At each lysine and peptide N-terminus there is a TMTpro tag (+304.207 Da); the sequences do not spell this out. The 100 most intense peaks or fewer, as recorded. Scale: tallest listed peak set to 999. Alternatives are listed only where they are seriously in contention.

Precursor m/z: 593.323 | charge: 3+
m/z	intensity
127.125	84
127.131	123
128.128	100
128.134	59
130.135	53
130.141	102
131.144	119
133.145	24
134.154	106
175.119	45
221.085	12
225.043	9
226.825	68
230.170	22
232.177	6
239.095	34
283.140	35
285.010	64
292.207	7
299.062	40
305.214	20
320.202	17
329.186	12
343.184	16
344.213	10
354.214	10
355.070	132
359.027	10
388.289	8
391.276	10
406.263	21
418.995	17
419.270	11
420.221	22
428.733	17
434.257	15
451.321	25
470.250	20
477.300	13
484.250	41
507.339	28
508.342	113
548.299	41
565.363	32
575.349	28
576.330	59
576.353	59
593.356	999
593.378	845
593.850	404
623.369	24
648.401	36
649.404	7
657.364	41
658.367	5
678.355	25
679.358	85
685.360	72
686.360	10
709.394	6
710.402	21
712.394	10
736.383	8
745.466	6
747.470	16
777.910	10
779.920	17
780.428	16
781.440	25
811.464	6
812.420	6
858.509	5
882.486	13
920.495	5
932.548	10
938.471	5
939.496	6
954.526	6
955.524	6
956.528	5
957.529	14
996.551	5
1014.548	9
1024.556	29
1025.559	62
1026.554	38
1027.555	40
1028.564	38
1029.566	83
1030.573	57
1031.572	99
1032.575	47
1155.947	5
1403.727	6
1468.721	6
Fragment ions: 127.13 [tag reporter] | 127.13 [tag reporter] | 128.13 [tag reporter] | 128.13 [tag reporter] | 130.14 [tag reporter] | 130.14 [tag reporter] | 131.14 [tag reporter] | 133.15 [tag reporter] | 134.15 [tag reporter] | 305.21 [whole tag] | 343.18 [b3^2+] | 406.26 [a1] | 420.22 [b5^2+] | 434.26 [b1] | 451.32 [y1] | 484.25 [b6^2+] | 548.30 [b2] | 565.36 [y2] | 648.40 [y3-64] | 649.40 [y3-64 isotope] | 657.36 [a3] | 658.37 [a3 isotope] | 685.36 [b3] | 686.36 [b3 isotope] | 712.39 [y3] | 747.47 [y4-64] | 811.46 [y4] | 932.55 [y6-64] | 996.55 [y6]
Proposed sequence: ENHPGQVM(+15.99)NK
Conf.: secure
PTMs: oxidation on M8; Molecular formula: C63[13C]14H126N18[15N]4O23S; Calculated mass: 1776.9438 Da; Backbone bonds with an ion: 9 of 9; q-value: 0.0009

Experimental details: For digestion, trypsin was used. Which instrument? Orbitrap Fusion Lumos.